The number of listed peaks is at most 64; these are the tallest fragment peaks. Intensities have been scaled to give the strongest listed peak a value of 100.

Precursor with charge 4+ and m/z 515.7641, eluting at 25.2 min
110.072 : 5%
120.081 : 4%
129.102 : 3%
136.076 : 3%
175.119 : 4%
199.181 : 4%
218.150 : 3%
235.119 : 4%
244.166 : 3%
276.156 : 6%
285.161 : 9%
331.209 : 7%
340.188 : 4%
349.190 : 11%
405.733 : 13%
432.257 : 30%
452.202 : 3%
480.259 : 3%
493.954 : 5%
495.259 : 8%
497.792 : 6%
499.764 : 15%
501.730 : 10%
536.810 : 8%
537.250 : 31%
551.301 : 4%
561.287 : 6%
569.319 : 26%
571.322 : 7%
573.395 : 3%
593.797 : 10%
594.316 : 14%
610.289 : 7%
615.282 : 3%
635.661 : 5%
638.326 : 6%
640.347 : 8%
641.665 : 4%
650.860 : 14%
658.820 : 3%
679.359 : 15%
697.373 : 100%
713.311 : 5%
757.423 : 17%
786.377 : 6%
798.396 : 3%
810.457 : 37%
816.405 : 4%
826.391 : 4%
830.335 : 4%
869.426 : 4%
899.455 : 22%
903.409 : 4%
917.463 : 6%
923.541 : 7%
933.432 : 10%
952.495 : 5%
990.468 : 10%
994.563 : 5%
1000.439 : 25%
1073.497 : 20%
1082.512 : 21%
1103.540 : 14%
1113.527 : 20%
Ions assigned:
- 175.119: y1 +R
- 331.209: y3 +VG
- 432.257: y4 +T
- 569.319: y5 +H
- 285.161: y5++
- 640.347: y6 +A
- 697.373: y7 +G
- 349.190: y7++
- 810.457: y8 +I
- 405.733: y8++
- 923.541: y9 +L
- 497.792: y10++ +A
- 493.954: y14+++
- 551.301: y5-H2O
- 276.156: y5-H2O++
- 679.359: y7-H2O
- 340.188: y7-H2O++
- 1073.497: b10-CH4SO
- 499.764: prec-CH4SO++++
- 110.072: Imm-H
- 120.081: Imm-F
Candidate peptides:
  M(+15.99)GFNDRETVALIGAHTVGR	high, 99%
Modified residues: oxidation on M1
Precursor error: +0.2 ppm
Explained intensity: 49%
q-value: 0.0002
Source protein: Cytochrome c peroxidase, mitochondrial (PPAR00522_LOCUS15961, A0A7S0V7B4)
Measured neutral mass: 2059.027 Da
Stretches of unproven order: M1-D5, R6-V9, V17-G18

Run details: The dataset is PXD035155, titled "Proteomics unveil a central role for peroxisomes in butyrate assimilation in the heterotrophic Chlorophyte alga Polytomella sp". This one is from Polytomella sp. SAG 198.80. The sample: strain: SAG 198.80; material: cells; medium: HBP medium with butyrate (1 gC/L); time: exponential growth phase. The enzyme used for digestion was trypsin. MS/MS acquired on Q Exactive HF.